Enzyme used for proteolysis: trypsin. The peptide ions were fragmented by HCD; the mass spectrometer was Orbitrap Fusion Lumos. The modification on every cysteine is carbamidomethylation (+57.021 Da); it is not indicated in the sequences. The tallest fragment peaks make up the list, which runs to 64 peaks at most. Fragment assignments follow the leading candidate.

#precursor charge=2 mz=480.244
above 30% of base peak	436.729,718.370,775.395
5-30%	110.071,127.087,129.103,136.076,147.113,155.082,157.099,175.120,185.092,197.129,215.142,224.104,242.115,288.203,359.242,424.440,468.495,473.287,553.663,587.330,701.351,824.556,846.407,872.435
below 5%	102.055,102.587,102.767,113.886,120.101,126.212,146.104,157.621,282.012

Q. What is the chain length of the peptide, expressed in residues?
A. The peptide has 9 residues.

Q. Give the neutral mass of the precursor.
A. Mass (neutral) 958.473 Da, computed as (m/z − 1.00728) × 2.

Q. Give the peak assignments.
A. 175.12 [y1], 288.20 [y2], 359.24 [y3], 473.29 [y4], 587.33 [y5], 718.37 [y6], 775.40 [y7], 872.44 [y8], 436.73 [y8^2+], 185.09 [b2], 242.12 [b3], 701.35 [y6-NH3], 224.10 [b3-H2O], 157.10 [a2], 127.09 [int. PG-CO], 155.08 [int. PG]

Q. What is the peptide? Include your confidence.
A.
* SPGMNNAIR, probability 99%

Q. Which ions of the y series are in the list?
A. y1, y2, y3, y4, y5, y6, y7 and y8.

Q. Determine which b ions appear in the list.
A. b2 and b3.

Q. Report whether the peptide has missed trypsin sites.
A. No.